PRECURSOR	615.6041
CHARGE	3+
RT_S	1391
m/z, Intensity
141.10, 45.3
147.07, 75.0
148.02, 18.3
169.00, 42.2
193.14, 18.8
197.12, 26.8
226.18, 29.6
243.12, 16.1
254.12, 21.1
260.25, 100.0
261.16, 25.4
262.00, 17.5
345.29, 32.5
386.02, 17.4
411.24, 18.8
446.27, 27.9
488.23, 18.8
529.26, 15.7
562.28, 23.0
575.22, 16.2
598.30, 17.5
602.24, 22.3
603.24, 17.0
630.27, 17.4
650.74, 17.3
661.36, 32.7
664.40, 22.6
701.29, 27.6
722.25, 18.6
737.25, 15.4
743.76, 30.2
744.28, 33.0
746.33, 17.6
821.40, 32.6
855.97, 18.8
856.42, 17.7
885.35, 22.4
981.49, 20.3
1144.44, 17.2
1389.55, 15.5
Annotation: 147.07 -> y1, 169.00 -> a2, 197.12 -> b2, 243.12 -> y2-NH3 or b5²⁺, 260.25 -> y2, 411.24 -> y7²⁺, 446.27 -> y4, 630.27 -> y10²⁺, 661.36 -> y6, 701.29 -> b7, 821.40 -> y7, 981.49 -> y8, 1144.44 -> y9
Possible identities:
1. VPAGC(+57.02)TDYC(+57.02)C(+57.02)SKADLK | 99%
Formula: C75H121N21O27S3; Monoisotopic mass: 1843.7903 Da; Precursor error: +0.1 ppm; Cleavages seen: 9 of 15; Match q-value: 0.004; Measured neutral mass: 1843.790 Da; Stretches of unproven order: V1-P2, A3-T6, S11-K12, A13-D14

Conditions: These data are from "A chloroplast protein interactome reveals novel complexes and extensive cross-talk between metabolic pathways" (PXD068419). The sample under study is from Chlamydomonas reinhardtii. Protease: trypsin. Data were collected on Orbitrap Fusion Lumos. Fragment tolerance: 0.5 m/z.